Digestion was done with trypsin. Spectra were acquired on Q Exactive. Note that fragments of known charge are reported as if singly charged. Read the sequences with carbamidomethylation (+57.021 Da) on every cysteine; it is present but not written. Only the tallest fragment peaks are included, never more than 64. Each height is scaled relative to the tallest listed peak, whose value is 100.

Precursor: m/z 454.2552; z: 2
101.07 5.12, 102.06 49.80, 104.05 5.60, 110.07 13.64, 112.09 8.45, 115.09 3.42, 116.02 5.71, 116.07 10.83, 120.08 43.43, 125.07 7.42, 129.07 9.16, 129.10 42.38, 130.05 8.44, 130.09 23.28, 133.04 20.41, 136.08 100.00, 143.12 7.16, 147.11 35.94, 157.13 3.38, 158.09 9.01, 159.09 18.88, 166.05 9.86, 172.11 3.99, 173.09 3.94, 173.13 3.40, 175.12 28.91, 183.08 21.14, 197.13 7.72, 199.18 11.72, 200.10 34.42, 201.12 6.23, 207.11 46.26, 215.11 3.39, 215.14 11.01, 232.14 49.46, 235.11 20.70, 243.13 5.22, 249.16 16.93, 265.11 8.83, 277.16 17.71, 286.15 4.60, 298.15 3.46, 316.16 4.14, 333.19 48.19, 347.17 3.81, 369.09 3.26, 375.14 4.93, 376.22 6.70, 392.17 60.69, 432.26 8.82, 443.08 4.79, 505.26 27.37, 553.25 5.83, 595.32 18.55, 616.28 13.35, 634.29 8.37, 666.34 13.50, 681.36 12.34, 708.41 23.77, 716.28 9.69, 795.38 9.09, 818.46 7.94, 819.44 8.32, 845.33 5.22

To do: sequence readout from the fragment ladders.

A neutral mass of 906.496 Da follows from the precursor at m/z 454.2552 with charge 2+.

Take water plus a proton (19.018) as the start and read the y series from the C-terminus:
y1 147.11: +128.09 = K
y2 333.19: +186.08 = W
y3 432.26: +99.07 = V
y4 595.32: +163.06 = Y
y5 708.41: +113.09 = L/I
Step from the final y ion to the whole peptide (MH+): 199.09 = a gap (could be A + Q, in either order)

Together the steps give {199.09}LYVWK, with each open stretch written as its mass. Each L may be isoleucine.

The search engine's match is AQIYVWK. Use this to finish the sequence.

199.09 = AQ (calculated 199.096)
The whole peptide comes to 906.496 Da, against 906.496 measured.

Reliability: 98%
Fragment ions: 101.07 [immonium Q], 129.10 [y1-18], 130.09 [y1-17], 136.08 [immonium Y], 147.11 [y1], 159.09 [immonium W], 172.11 [a2], 183.08 [b2-17], 200.10 [b2], 316.16 [y2-17], 333.19 [y2], 376.22 [IYV internal], 432.26 [y3], 595.32 [y4], 708.41 [y5], 819.44 [y6-17]